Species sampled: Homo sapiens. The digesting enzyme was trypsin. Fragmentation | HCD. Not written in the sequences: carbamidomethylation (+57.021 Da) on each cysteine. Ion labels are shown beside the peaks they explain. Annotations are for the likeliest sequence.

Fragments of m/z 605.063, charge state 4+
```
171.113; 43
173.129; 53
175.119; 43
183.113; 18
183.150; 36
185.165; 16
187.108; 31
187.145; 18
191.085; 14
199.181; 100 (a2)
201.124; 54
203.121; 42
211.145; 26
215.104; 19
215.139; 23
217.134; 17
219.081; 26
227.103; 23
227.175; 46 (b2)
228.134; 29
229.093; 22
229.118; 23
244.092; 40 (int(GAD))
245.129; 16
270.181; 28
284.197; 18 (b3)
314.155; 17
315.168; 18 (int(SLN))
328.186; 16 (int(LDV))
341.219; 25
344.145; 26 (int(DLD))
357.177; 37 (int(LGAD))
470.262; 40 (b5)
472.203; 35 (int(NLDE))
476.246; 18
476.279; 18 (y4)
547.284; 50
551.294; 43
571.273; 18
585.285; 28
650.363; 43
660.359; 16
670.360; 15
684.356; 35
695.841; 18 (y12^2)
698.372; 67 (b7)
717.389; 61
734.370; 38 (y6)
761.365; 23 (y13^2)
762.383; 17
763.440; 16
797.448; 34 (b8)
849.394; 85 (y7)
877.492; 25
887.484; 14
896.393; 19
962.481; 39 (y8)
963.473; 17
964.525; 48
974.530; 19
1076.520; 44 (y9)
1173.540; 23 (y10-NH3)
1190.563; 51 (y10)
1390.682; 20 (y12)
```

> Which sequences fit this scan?
1. ILGADLDVVMSLNNLDEESNKK (almost certain, 99%)